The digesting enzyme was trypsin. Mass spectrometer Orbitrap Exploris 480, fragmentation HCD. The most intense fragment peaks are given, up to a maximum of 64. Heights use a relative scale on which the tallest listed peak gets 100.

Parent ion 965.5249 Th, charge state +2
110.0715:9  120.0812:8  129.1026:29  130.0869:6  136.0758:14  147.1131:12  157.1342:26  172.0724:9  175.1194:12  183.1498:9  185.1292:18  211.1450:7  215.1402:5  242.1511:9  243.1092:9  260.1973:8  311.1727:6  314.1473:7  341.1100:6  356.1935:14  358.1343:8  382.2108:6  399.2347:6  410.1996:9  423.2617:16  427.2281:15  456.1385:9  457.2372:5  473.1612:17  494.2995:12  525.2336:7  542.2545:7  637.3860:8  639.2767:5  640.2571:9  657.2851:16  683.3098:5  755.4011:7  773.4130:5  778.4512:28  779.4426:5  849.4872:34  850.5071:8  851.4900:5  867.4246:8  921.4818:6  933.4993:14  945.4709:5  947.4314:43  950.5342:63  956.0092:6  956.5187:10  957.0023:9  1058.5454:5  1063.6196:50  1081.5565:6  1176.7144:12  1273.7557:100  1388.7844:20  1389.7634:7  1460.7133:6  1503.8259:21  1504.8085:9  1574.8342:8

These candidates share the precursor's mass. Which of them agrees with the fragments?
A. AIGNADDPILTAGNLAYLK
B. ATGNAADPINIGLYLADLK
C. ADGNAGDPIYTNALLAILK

A fits best. The number of matched b and y ions is 22 for A, 2 for B and 3 for C.

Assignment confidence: 0.99
Peak labels:
  129.1026 y1-H2O
  130.0869 y1-NH3
  136.0758 Y immonium
  147.1131 y1
  157.1342 a2
  172.0724 internal-GN
  183.1498 internal-PI-CO
  185.1292 b2
  211.1450 internal-PI
  215.1402 internal-LT
  242.1511 b3
  243.1092 internal-GNA
  260.1973 y2
  356.1935 b4
  358.1343 internal-GNAD
  399.2347 a5
  423.2617 y3
  427.2281 b5
  494.2995 y4
  525.2336 b6-NH3
  542.2545 b6
  637.3860 y12^2
  639.2767 b7-H2O
  640.2571 b7-NH3
  657.2851 b7
  778.4512 y7
  849.4872 y8
  867.4246 b9
  921.4818 y18-NH3^2
  933.4993 y9-NH3
  950.5342 y9
  956.5187 prec-H2O^2
  957.0023 prec-NH3^2
  1063.6196 y10
  1081.5565 b11
  1176.7144 y11
  1273.7557 y12
  1388.7844 y13
  1503.8259 y14
  1574.8342 y15